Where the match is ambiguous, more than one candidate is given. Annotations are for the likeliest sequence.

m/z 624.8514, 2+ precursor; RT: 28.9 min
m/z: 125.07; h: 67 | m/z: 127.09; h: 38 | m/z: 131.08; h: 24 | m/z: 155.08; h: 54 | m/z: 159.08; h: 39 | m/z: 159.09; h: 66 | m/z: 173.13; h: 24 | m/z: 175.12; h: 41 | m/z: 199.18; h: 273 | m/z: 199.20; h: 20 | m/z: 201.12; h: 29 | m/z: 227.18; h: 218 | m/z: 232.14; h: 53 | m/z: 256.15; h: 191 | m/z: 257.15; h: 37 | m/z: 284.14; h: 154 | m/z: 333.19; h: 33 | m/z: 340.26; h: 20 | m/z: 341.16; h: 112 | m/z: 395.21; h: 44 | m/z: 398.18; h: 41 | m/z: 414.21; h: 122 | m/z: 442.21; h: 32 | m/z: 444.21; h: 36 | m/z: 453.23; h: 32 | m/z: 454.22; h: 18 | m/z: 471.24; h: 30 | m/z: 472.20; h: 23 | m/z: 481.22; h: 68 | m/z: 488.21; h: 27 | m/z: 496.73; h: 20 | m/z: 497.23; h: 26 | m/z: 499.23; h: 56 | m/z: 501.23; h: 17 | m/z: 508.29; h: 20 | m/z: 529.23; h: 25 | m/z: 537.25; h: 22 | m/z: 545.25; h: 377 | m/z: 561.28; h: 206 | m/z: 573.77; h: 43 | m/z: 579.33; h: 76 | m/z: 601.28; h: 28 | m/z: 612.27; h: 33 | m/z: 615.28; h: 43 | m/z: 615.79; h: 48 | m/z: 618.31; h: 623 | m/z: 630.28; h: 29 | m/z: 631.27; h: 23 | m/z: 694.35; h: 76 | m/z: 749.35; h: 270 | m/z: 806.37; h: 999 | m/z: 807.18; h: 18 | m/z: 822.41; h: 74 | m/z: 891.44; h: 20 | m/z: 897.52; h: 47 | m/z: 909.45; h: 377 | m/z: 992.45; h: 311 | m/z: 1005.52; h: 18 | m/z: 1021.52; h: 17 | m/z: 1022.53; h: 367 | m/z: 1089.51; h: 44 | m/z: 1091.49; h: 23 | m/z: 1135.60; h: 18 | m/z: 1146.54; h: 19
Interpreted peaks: 175.12 y(1), 199.18 a(2), 227.18 b(2), 340.26 b(3), 395.21 y(3), 444.21 internal ISQD, 508.29 y(4), 579.33 y(5), 694.35 y(6), 822.41 y(7), 891.44 y(8)-H2O, 909.45 y(8), 1022.53 y(9), 1135.60 y(10)
Proposed peptides:
1. IIISQDALGYR - about even, 50%
2. LIISQDALGYR - about even, 50%
The sequence fits with Ile and with Leu.

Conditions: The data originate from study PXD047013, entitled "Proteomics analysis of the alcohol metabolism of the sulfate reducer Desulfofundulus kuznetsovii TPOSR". The sample under study is from Desulfofundulus sp. TPOSR. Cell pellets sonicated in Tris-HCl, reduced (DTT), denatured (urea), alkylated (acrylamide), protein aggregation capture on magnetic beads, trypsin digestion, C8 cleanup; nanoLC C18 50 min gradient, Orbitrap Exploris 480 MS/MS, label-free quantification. Recorded for this sample: strain: TPOSR (DSM 110707); genome: GCF_011393055.1; material: cells; treatment: lactate (20 mM) as electron donor; time: mid-exponential phase. The peptides result from digestion with trypsin. For these measurements the instrument was Orbitrap Exploris 480 and fragmentation was done by HCD.